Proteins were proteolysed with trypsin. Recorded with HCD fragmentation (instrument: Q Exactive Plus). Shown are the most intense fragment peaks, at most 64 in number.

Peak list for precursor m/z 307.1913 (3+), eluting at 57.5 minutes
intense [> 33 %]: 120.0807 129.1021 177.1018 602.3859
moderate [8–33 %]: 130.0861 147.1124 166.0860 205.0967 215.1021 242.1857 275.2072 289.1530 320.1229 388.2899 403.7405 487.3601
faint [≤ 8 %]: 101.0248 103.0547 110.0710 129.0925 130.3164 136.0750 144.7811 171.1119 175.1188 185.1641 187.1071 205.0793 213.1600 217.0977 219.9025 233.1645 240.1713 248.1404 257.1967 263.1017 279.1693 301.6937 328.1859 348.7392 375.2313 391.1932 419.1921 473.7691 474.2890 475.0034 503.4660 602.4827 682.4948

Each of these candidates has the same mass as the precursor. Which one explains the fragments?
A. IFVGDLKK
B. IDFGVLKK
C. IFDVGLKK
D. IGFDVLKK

D, sequence IGFDVLKK. Number of matched b and y ions: 4 for A, 5 for B, 4 for C and 9 for D.

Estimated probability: 0.99
Peak assignments:
147.1124 y1
275.2072 y2
388.2899 y3
487.3601 y4
602.3859 y5
301.6937 y5^2+
375.2313 y6^2+
403.7405 y7^2+
171.1119 b2
129.1021 y1-H2O
130.0861 y1-NH3
257.1967 y2-H2O
177.1018 int(GF-CO)
185.1641 int(VL-CO)
187.1071 int(DV-CO)
205.0967 int(GF)
213.1600 int(VL)
215.1021 int(DV)
242.1857 int(LK)
263.1017 int(FD)
320.1229 int(GFD)
328.1859 int(DVL)
419.1921 int(GFDV)
120.0807 F immonium